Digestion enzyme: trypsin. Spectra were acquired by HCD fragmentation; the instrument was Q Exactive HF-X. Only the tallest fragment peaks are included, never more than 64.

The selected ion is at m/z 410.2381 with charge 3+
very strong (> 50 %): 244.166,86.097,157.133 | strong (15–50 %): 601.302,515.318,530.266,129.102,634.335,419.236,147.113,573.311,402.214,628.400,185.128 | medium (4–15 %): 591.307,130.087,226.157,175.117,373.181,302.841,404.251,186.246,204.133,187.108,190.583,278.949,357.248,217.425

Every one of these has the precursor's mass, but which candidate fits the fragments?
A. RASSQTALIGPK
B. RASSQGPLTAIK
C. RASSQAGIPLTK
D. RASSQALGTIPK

D
Matched ions (b and y): 4 for A, 3 for B, 5 for C and 8 for D.

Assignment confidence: firm, 99%
Assigned peaks: 86.097 is Imm-L/I; 129.102 is y1-H2O; 130.087 is y1-NH3; 147.113 is y1; 157.133 is int AL-CO; 185.128 is int AL; 226.157 is y2-H2O; 244.166 is y2; 357.248 is y3; 402.214 is b4; 515.318 is y5; 530.266 is b5; 573.311 is a6; 601.302 is b6; 628.400 is y6